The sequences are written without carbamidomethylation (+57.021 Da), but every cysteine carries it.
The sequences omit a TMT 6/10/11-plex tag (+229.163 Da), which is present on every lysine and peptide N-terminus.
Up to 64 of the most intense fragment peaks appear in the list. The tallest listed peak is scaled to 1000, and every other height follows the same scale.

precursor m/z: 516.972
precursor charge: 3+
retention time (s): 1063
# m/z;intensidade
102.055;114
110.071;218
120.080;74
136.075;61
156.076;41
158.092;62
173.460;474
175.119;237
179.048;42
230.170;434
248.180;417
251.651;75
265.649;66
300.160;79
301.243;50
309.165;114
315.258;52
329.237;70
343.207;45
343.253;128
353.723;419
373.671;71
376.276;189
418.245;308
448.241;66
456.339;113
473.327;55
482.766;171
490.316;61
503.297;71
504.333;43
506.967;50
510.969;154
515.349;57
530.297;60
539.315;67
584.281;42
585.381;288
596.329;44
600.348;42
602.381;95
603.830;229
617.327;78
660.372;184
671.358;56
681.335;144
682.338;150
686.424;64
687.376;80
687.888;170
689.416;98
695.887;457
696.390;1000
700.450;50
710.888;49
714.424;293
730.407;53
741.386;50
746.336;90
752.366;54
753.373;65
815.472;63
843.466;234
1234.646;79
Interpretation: LLEEESSKR [0.99]
Mods: only the fixed ones
Elemental formula: C61[13C]8H119N15[15N]2O22
Matched intensity: 40%
Cleavages seen: 6 of 8
Source protein: Switch-associated protein 70 (SWAP70, Q9UH65)
Protein positions: 453-461
Organism: Homo sapiens
Observed mass: 1547.894 Da
Order not fixed by the main ion series: S6-K8
Peak identities: 230.170 (whole tag), 353.723 (y4++), 418.245 (y5++), 714.424 (b4+), 585.381 (b3+), 175.119 (y1+), 843.466 (b5+), 603.830 (y8++), 482.766 (y6++), 510.969 (parent-H2O+++), 343.253 (b1+), 102.055 (imm E), 456.339 (b2+), 689.416 (y4-NH3+), 602.381 (y3-NH3+), 686.424 (a4+), 815.472 (a5+), 158.092 (y1-NH3+), 515.349 (y2-NH3+), 315.258 (a1+)

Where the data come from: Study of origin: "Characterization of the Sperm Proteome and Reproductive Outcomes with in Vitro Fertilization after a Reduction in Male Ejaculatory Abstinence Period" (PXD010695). Organism(s): Homo sapiens. Recorded for this sample: material: sperm from semen; clinical group: normal. Enzymatic digestion was performed using trypsin. Instrument: Orbitrap Fusion; fragmentation: HCD.